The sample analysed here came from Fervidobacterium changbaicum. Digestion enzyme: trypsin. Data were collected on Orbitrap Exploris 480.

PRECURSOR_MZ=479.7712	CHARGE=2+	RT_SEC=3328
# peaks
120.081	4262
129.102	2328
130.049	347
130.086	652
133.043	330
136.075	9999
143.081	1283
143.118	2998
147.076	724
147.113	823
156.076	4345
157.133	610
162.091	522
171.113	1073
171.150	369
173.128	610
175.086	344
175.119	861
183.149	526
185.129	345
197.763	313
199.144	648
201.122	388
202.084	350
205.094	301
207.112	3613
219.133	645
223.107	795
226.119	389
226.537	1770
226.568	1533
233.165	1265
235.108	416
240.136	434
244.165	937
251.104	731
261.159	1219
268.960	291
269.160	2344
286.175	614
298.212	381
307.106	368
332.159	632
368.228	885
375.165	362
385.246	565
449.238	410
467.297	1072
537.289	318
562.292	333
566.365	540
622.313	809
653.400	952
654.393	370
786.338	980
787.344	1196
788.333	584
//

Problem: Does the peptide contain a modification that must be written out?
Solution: No reportable modification.

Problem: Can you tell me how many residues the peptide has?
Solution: Length: 9 residues.

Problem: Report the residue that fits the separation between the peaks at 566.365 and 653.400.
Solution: Here the gap is 87.035, a match for serine (S) with its residue mass of 87.032.

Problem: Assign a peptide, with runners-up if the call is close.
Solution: {"AAYSVVVLH": "99%"}

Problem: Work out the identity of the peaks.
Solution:
| m/z | ion |
|---|---|
| 156.08 | y1+ |
| 269.16 | y2+ |
| 368.23 | y3+ |
| 467.30 | y4+ |
| 566.37 | y5+ |
| 653.40 | y6+ |
| 143.08 | b2+ |
| 375.17 | b4-H2O+ |
| 286.18 | int. SVV |
| 298.21 | int. VVV |
| 385.25 | int. SVVV |
| 449.24 | int. YSVV |
| 136.08 | Imm-Y |

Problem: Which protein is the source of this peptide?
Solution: Amidophosphoribosyltransferase (purF, A0ABX5QTJ0), residues 149 to 157.

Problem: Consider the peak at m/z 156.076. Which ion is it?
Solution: It is y1+ at m/z 156.076: the last residue (H), charge 1+.

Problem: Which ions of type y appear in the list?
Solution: y1, y2, y3, y4, y5 and y6.

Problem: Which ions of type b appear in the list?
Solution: b2.